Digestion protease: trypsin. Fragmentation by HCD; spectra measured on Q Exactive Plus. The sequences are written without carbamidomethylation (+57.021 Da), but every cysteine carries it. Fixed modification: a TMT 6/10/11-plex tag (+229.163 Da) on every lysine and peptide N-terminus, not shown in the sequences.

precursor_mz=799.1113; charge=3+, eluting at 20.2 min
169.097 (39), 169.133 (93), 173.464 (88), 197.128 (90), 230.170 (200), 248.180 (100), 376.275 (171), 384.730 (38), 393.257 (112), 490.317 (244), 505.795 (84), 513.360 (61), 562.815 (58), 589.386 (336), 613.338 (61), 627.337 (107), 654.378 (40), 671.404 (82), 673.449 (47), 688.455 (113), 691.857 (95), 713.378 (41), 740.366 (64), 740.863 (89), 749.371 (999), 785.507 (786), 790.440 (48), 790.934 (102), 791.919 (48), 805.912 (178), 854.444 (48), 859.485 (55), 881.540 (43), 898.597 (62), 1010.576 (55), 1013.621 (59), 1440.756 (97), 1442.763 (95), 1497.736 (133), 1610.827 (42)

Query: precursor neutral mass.
M = (m/z − 1.00728) × 3 = 2394.312 Da.

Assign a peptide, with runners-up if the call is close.
1. RGEVPIENEEDLPVVNK (confidence 0.99)

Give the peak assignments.
internal-VP-CO 169.133
internal-VP 197.128
cleaved tag 230.170
y1 376.275
b5^2+ 384.730
y5^2+ 393.257
y2 490.317
b7^2+ 505.795
b8^2+ 562.815
y3 589.386
b9^2+ 627.337
b4-NH3 654.378
b4 671.404
y4 688.455
b10^2+ 691.857
b11-H2O^2+ 740.366
b11-NH3^2+ 740.863
b11^2+ 749.371
y5 785.507
b12^2+ 805.912
b13^2+ 854.444
b6 881.540
y6 898.597
b7 1010.576
y7 1013.621
b11 1497.736
b12 1610.827

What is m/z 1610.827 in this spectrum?
The peak at m/z 1610.827 comes from b12, that is, the first 12 residues (RGEVPIENEEDL), charge 1+.